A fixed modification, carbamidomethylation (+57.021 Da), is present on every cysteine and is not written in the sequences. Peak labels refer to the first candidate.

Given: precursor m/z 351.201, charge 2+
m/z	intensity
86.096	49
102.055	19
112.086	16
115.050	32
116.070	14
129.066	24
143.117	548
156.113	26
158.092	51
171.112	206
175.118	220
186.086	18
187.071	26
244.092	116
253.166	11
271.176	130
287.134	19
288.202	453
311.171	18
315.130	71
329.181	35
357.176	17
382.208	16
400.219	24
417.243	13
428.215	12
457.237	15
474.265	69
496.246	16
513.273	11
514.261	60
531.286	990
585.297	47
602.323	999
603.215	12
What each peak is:
mz,ion
175.12,y1 +R
288.20,y2 +I
417.24,y3 +E
474.27,y4 +G
531.29,y5 +G
602.32,y6 +A
171.11,b2 +VA
158.09,y1-NH3
271.18,y2-NH3
400.22,y3-NH3
457.24,y4-NH3
513.27,y5-H2O
514.26,y5-NH3
585.30,y6-NH3
143.12,a2
115.05,internal-GG
129.07,internal-AG
186.09,internal-AGG
187.07,internal-GE
244.09,internal-GGE
315.13,internal-AGGE
357.18,internal-GGEI
86.10,imm. L/I
102.06,imm. E
112.09,imm. R-NH3
Matches:
  VAGGEIR (confidence 99%)
Calculated mass: 700.3868 Da; Intensity explained: 96%; Bonds covered: 6 of 6; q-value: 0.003; Peptide ends: one end was not made by the enzyme

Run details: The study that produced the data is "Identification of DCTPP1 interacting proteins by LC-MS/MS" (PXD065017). organism=Homo sapiens. The digesting enzyme was trypsin. The instrument in this experiment was Orbitrap Eclipse. The software merged each recognised isotope cluster into one peak at charge 1.